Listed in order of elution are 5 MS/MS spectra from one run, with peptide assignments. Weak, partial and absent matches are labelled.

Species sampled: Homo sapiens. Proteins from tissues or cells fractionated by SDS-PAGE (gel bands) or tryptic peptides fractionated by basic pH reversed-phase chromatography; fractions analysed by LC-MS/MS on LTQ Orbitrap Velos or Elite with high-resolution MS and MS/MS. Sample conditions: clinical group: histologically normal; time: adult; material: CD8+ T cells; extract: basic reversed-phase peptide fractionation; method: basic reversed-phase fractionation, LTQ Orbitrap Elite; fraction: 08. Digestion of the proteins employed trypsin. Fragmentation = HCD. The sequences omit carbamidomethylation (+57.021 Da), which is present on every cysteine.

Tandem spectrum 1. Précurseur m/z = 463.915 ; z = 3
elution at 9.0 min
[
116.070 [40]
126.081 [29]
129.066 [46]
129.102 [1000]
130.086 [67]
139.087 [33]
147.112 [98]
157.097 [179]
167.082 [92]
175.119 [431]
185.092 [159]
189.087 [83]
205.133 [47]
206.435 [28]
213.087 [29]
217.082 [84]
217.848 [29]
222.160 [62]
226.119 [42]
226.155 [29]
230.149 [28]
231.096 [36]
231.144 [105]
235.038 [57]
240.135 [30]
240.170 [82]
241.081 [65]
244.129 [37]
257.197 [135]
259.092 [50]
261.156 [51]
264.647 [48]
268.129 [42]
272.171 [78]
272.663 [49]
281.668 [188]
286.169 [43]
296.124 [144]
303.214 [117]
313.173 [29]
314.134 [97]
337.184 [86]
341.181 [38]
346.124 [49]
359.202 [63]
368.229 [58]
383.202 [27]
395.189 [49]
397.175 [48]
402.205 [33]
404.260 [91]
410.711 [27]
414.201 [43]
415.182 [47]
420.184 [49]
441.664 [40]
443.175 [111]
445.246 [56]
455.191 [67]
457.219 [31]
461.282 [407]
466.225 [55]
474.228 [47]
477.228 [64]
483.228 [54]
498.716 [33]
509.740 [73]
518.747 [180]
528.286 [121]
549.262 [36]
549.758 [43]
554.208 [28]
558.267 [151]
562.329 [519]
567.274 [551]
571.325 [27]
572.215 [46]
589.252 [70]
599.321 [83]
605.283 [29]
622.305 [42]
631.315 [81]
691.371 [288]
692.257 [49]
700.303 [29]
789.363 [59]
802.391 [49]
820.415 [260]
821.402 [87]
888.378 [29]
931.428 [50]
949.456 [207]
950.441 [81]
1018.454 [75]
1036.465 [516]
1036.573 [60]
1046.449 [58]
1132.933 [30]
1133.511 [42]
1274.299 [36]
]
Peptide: KKPSEEETGTKR
Certainty: 0.99
Formula: C57H100N18O22
Matched intensity: 65%
Bonds covered: 11 of 11
Taxon: Homo sapiens
Peak identities: 129.102 [b2^2+], 567.274 [y10^2+], 562.329 [y5], 175.119 [y1], 461.282 [y4], 691.371 [y6], 820.415 [y7], 949.456 [y8], 281.668 [y5^2+], 518.747 [y9^2+], 157.097 [internal PS-CO], 185.092 [internal PS], 558.267 [y10-H2O^2+], 296.124 [internal PSE-H2O], 257.197 [b2], 303.214 [y2], 443.175 [internal PSEE], 231.144 [y4^2+], 314.134 [internal PSE], 167.082 [internal PS-H2O], 404.260 [y3], 337.184 [y6-H2O^2+], 217.082 [internal SE], 189.087 [internal SE-CO], 240.170 [b2-NH3], 631.315 [y11^2+], 509.740 [y9-H2O^2+], 241.081 [internal EE-H2O], 466.225 [y8-H2O^2+], 259.092 [internal EE], 346.124 [internal SEE], 272.663 [y5-H2O^2+], 572.215 [internal PSEEE], 341.181 [b6-H2O^2+], 231.096 [internal ET], 213.087 [internal ET-H2O], 226.155 [internal KP], 230.149 [internal TK], 410.711 [y7^2+]

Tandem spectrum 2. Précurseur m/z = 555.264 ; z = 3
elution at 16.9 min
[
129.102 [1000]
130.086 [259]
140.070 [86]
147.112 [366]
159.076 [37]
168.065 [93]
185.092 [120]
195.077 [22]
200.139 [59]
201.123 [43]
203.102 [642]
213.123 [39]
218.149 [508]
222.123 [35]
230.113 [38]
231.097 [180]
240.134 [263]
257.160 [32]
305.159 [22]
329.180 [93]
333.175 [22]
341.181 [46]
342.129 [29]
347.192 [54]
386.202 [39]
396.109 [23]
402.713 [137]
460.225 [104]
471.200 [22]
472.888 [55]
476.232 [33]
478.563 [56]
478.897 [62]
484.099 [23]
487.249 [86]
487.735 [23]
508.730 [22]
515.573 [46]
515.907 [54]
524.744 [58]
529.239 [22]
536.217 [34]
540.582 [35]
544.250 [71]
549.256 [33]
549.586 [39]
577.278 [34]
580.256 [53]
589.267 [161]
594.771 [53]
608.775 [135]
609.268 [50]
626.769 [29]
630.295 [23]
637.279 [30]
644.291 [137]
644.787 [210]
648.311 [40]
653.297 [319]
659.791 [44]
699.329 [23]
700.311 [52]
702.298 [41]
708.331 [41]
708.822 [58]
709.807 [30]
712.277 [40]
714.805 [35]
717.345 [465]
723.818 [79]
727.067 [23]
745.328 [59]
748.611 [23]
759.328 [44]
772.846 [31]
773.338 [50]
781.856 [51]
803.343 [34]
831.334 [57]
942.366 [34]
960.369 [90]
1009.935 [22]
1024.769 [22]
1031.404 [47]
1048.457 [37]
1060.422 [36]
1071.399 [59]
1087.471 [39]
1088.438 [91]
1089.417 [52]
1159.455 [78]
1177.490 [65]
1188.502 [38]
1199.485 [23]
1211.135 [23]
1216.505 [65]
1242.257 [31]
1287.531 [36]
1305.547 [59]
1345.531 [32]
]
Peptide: TEKQEEDRATEEAK
Certainty: 0.99
Formula: C66H110N20O30
Matched intensity: 69%
Bonds covered: 13 of 13
Taxon: Homo sapiens
Peak identities: 129.102 [y1-H2O], 203.102 [a2], 218.149 [y2], 717.345 [y12^2+], 147.112 [y1], 653.297 [y11^2+], 130.086 [y1-NH3], 644.787 [y11-NH3^2+], 231.097 [b2], 589.267 [y10^2+], 644.291 [y11-H2O^2+], 402.713 [y7^2+], 460.225 [y8^2+], 329.180 [y3-H2O], 487.249 [b4], 723.818 [b12^2+], 544.250 [b9^2+], 478.897 [y12^3+ iso1], 200.139 [y2-H2O], 745.328 [b6], 524.744 [y9^2+], 708.822 [y12-NH3^2+], 478.563 [y12^3+], 347.192 [y3], 580.256 [y10-H2O^2+], 594.771 [b10^2+], 781.856 [y13^2+], 773.338 [y13-NH3^2+], 341.181 [b3-H2O], 759.328 [b13^2+], 201.123 [y2-NH3], 708.331 [y12-H2O^2+], 648.311 [y6], 549.586 [parent-NH3^3+], 386.202 [internal EKQ], 714.805 [b12-H2O^2+], 577.278 [y5], 476.232 [y4], 549.256 [parent-H2O^3+], 257.160 [internal KQ], 772.846 [y13-H2O^2+], 630.295 [y6-H2O], 508.730 [b8^2+]

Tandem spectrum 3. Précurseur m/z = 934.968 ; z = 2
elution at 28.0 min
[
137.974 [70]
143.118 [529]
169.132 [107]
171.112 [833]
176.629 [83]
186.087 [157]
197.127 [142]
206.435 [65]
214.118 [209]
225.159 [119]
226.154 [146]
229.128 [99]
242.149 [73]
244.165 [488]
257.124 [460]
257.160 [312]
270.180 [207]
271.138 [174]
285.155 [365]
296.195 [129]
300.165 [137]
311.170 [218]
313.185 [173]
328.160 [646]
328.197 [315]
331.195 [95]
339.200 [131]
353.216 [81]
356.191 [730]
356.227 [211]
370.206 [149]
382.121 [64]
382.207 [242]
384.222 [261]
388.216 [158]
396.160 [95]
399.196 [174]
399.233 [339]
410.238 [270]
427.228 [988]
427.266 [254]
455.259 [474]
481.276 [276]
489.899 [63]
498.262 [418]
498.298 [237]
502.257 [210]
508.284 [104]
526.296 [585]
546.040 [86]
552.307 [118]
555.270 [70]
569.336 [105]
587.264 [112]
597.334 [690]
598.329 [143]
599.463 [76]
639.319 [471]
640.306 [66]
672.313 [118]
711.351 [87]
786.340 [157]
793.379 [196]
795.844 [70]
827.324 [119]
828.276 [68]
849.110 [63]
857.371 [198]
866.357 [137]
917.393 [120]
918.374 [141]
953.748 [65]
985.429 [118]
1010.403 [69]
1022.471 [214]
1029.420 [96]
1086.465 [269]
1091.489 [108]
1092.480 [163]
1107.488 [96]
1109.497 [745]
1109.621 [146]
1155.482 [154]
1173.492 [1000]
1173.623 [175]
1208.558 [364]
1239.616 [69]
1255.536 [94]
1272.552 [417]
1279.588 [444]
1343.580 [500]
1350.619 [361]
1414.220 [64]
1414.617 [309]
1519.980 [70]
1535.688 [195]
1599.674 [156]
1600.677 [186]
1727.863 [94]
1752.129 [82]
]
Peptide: AVVGGAAAVSTQAM(+15.99)HNGSPK
Certainty: 0.99
Formula: C77H129N25O27S
Matched intensity: 36%
Bonds covered: 13 of 19
Taxon: Homo sapiens
Peak identities: 171.112 [b2], 597.334 [b8], 526.296 [b7], 143.118 [a2], 244.165 [y2], 455.259 [b6], 639.319 [y6], 257.124 [internal GGAA], 285.155 [internal VGGA], 384.222 [b5], 427.266 [a6], 498.298 [a7], 356.227 [a5], 502.257 [y5], 214.118 [internal VGG], 270.180 [b3], 271.138 [internal GAAA], 313.185 [y3-H2O], 388.216 [y4], 186.087 [internal GGA], 786.340 [y7], 370.206 [y4-H2O], 226.154 [y2-H2O], 672.313 [y13^2+], 587.264 [y11^2+], 569.336 [a8], 508.284 [b7-H2O], 396.160 [internal HNGS], 331.195 [y3], 242.149 [internal AAV], 555.270 [y11-CH4SO^2+]

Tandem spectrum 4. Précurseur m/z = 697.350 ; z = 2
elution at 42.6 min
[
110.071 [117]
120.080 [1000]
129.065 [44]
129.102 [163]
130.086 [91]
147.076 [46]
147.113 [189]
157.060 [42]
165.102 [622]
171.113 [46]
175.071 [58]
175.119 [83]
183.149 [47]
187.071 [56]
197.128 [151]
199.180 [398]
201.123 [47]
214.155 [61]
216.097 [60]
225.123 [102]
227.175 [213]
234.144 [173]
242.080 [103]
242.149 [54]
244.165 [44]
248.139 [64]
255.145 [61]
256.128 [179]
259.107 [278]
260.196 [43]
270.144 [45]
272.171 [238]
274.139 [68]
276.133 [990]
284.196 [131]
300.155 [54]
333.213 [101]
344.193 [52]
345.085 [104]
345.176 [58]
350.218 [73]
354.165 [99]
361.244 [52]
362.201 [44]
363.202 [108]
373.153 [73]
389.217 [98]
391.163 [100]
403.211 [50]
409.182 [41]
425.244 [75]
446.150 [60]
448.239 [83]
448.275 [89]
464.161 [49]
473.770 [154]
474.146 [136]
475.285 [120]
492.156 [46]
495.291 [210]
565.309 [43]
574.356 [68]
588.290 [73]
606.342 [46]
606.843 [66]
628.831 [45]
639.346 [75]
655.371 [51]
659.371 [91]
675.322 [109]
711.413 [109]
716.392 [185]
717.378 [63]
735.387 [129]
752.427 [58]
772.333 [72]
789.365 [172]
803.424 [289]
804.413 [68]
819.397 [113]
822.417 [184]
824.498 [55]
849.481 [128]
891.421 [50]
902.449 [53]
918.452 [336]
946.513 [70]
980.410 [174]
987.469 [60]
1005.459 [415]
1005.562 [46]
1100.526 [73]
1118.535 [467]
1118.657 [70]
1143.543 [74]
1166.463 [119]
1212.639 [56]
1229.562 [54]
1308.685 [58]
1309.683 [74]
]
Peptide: FQLSN(+0.98)SGPNSTIK
Certainty: 0.99
Formula: C60H96N16O22
Matched intensity: 31%
Bonds covered: 10 of 12
Taxon: Homo sapiens
Peak identities: 120.080 [imm(F)], 276.133 [b2], 918.452 [y9], 803.424 [y8], 259.107 [b2-NH3], 147.113 [y1], 716.392 [y7], 129.102 [y1-H2O], 389.217 [b3], 130.086 [y1-NH3], 659.371 [y6], 448.275 [y4], 248.139 [a2], 987.469 [y10-H2O], 361.244 [y3], 260.196 [y2]
Another precursor seems to contribute: SSVVSPSHPPPAPPLGSPPGPK (3+), giving 175.071 [b2], 244.165 [y2], 274.139 [b3], 495.291 [y5], 639.346 [y7], 752.427 [y8], 849.481 [y9]

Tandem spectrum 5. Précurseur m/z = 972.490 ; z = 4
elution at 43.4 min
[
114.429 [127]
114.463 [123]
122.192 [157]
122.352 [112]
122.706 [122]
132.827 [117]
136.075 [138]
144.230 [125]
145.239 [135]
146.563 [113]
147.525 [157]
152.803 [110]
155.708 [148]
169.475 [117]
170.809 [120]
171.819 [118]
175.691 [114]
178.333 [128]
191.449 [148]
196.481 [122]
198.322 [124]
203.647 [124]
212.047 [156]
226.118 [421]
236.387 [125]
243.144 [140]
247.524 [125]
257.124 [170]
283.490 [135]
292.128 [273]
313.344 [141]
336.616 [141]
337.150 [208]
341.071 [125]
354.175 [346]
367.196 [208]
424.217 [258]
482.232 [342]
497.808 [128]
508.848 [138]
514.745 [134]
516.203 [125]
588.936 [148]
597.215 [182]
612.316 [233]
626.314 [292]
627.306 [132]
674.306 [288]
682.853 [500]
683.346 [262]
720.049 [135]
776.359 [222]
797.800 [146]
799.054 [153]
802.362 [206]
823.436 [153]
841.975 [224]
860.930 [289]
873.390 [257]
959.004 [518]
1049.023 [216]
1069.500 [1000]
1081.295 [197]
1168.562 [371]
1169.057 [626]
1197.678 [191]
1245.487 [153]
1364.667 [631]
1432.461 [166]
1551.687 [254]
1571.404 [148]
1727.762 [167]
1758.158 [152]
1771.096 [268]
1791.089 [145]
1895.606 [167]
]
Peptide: RPLEQQQPHHIPTSAPVYQQPQQQPVAQSYGGYK via the M+1 peak
Certainty: 0.20
Close rivals: RPLEQQQPHHIPTSAPVYQQPQQ(+0.98)QPVAQSYGGYK (prob. 0.10); RPLEQQQPHHIPTSAPVYQQPQ(+0.98)QQPVAQSYGGYK (prob. 0.10); RPLEQQQPHHIPTSAPVYQQPQQQ(+0.98)PVAQSYGGYK (prob. 0.10); none of these (prob. 0.50)
Peak identities, taking the likeliest candidate: 1069.500 [y10], 959.004 [b17^2+], 682.853 [b11^2+], 626.314 [b10^2+], 860.930 [b15^2+], 674.306 [y6], 424.217 [y4], 873.390 [y8], 367.196 [y3], 802.362 [y7], 136.075 [imm(Y)]